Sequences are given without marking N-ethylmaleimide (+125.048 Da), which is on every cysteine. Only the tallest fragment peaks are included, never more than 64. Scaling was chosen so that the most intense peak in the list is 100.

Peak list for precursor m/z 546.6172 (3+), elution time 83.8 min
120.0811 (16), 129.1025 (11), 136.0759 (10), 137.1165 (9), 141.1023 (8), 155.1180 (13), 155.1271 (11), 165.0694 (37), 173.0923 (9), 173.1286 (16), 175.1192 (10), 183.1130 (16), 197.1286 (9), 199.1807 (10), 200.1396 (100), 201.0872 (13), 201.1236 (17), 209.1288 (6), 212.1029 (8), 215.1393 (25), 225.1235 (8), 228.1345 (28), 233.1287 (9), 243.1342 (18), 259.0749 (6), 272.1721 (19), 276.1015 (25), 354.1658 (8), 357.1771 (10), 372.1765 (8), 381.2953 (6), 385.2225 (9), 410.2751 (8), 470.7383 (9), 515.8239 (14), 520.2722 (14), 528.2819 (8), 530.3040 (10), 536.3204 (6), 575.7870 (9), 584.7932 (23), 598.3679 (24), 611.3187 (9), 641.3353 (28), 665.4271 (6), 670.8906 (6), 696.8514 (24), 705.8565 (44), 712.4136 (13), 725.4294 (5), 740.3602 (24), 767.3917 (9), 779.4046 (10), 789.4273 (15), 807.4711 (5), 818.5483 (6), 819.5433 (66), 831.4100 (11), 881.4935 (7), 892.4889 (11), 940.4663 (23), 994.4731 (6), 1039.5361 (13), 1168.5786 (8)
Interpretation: NIELEVCNPTKPR (99%)
Modifications: only the fixed ones; Mass error: +3.3 ppm; Matched intensity: 48%; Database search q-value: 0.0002; Protein match: Ribosome biogenesis protein NOP53 (CG1785, Q9W3C2); Residues: 112-124; Species: Drosophila melanogaster; Order not fixed by the main ion series: N1-I2, P9-K11
Interpreted peaks:
- a2, 200.1396
- y11++, 705.8565
- y10++, 641.3353
- b2, 228.1345
- internal IE-CO, 215.1393
- y5, 598.3679
- y11-H2O++, 696.8514
- y7, 940.4663
- y9++, 584.7932
- y2, 272.1721
- internal IE, 243.1342
- y8++, 520.2722
- y8, 1039.5361
- y6, 712.4136
- y1, 175.1192
- b3, 357.1771
- y7++, 470.7383
- y9-H2O++, 575.7870
- y9, 1168.5786
- internal ELE, 372.1765
- internal IE-H2O, 225.1235
- internal ELE-H2O, 354.1658
- internal NP, 212.1029

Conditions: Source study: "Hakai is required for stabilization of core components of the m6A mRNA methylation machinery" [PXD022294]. The biological material was derived from Drosophila melanogaster. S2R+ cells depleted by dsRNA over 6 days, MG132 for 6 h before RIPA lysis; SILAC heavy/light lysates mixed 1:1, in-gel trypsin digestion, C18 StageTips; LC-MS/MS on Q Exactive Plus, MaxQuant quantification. Conditions of this sample: strain: S2R+; material: cells; silac mix: Hakai knockdown (heavy) vs lacZ control knockdown (light), forward. The protease used was trypsin. Mass spectrometer Q Exactive Plus, fragmentation HCD.